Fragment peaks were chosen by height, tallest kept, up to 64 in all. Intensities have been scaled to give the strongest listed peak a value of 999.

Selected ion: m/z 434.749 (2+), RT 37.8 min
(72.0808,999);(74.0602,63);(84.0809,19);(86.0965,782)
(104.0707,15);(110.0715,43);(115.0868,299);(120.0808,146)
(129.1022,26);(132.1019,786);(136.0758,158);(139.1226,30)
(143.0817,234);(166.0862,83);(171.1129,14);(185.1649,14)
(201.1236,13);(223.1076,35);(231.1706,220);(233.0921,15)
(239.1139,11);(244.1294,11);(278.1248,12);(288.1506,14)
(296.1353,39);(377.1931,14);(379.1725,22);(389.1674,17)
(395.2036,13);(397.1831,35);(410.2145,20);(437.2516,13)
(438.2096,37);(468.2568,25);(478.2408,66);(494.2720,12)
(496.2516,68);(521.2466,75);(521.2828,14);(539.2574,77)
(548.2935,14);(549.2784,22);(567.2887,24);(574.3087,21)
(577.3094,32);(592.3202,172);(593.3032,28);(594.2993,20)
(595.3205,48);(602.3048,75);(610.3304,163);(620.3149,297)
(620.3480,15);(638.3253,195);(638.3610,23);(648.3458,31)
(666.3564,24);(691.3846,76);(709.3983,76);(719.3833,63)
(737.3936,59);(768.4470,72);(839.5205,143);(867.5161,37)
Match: AATGHTVVL
Certainty: 99%
Calculated monoisotopic mass: 867.4814 Da; Intensity explained: 73%; Cleavages seen: 6 of 8; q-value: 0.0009; Protein: Hydroxyacyl-coenzyme A dehydrogenase, mitochondrial (HADH, Q16836); Location: 47-55; Species: Homo sapiens; Residues whose order the peaks leave open: G4-H5
Fragment matches:
m/z 72.0808: imm V
m/z 74.0602: imm T
m/z 86.0965: imm L/I
m/z 110.0715: imm H
m/z 115.0868: a2
m/z 132.1019: y1
m/z 143.0817: b2
m/z 201.1236: int(TV)
m/z 231.1706: y2
m/z 239.1139: int(HT)
m/z 244.1294: b3
m/z 278.1248: int(TGH-18)
m/z 296.1353: int(TGH)
m/z 395.2036: int(GHTV)
m/z 397.1831: int(TGHT)
m/z 410.2145: a5
m/z 437.2516: int(HTVV)
m/z 438.2096: b5
m/z 521.2466: b6-18
m/z 539.2574: b6
m/z 610.3304: a7
m/z 620.3149: b7-18
m/z 638.3253: b7
m/z 709.3983: a8
m/z 719.3833: b8-18
m/z 737.3936: b8

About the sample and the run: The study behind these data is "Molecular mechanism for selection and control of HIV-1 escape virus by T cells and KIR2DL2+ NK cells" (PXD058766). Species listed for the study: Homo sapiens and Human immunodeficiency virus 1. Sample conditions: strain: CD4.221-C*12:02; material: B lymphoblastoid cells; treatment: HIV-1 NL4-3 PolV472A infection; genotype: virus Pol V472A mutant; time: 3 days post infection; extract: HLA class I peptides (W6/32 immunoprecipitation); fraction: even fraction pool. Sample preparation did not include digestion with a protease. Acquired on Q Exactive HF.